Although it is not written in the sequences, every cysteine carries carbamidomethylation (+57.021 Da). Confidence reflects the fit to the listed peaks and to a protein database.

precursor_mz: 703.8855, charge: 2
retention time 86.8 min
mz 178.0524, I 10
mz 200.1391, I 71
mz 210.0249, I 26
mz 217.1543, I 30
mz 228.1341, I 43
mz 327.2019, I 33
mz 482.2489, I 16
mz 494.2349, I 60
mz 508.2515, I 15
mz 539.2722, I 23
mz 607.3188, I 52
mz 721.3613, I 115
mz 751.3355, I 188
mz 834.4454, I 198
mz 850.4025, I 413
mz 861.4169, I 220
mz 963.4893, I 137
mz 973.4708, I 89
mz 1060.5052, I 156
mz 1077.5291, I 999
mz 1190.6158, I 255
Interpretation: NLVEQHIQDIVV
Estimated confidence: 0.99
Molecular formula: C62H103N17O20; Calculated mass: 1405.7565 Da; Explained intensity: 63%; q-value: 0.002; From protein: Dolichyl-diphosphooligosaccharide--protein glycosyltransferase subunit 1 (RPN1, P04843); Protein positions: 415-426; Taxon: Homo sapiens; Precursor neutral mass: 1405.756 Da; Termini: one end was not made by the enzyme; Order not fixed by the main ion series: N1-L2, E4-H6, Q8-D9
Ion assignments: 200.1391 a2+ | 217.1543 y2+ | 228.1341 b2+ | 327.2019 b3+ | 494.2349 int. VEQH | 508.2515 int. EQHI | 539.2722 b9++ | 721.3613 b6+ | 834.4454 b7+ | 1060.5052 b9-NH3+ | 1077.5291 b9+ | 1190.6158 b10+

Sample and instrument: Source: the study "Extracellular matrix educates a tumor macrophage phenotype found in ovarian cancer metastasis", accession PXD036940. The analysed material came from Homo sapiens. Experimental condition: clinical group: ovarian cancer metastasis; extract: ECM enrichment, urea solubilization, trypsin digest. Protease: trypsin. MS used: Q Exactive.